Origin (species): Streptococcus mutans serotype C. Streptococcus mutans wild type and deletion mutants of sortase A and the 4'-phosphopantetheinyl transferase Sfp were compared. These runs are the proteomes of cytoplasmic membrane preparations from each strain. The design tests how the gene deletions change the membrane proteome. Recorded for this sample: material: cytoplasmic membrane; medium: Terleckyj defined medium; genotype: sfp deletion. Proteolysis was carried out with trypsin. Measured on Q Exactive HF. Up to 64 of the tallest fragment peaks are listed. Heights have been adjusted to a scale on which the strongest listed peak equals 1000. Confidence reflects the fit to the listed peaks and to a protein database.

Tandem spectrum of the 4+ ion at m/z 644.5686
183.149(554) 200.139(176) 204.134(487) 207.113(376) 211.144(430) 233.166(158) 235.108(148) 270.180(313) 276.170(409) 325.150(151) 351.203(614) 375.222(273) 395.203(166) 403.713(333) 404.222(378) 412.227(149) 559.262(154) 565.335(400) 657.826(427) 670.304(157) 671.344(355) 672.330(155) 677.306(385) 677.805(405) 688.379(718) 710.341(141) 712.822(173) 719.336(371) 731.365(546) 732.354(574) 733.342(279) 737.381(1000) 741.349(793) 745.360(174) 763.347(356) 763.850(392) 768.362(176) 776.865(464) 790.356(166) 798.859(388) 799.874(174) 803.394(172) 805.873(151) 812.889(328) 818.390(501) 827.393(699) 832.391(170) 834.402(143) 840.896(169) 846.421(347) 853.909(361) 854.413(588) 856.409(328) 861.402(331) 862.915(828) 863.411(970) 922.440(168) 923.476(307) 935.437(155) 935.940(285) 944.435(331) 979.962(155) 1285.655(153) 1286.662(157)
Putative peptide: no confident match